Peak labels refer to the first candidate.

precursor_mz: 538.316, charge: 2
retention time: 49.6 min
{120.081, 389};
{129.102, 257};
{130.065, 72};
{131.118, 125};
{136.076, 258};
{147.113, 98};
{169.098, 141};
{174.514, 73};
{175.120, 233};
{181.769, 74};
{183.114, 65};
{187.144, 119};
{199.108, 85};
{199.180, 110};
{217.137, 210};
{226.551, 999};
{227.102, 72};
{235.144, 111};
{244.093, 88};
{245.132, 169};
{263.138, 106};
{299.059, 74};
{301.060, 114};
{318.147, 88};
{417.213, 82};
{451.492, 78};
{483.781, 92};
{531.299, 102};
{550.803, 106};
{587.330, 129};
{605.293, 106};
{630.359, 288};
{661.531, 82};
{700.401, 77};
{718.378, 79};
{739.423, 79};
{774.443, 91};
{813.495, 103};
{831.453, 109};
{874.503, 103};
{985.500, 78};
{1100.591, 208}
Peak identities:
175.120 → y1 +R
417.213 → y3 +NQ
587.330 → y5 +AV
700.401 → y6 +L
813.495 → y7 +L
263.138 → b2 +VY
245.132 → b2-H2O
235.144 → a2
136.076 → immonium Y
Best hit: VYLLAVNQR
P(correct): 0.99
PTMs: none; Molecular formula: C49H82N14O13; Intensity explained: 21%; Bonds covered: 5 of 8; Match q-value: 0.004

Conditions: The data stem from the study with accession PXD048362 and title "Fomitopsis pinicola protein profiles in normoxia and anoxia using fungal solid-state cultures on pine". organism=Fomitopsis pinicola. Digestion of the proteins employed trypsin. The instrument was Orbitrap Exploris 480.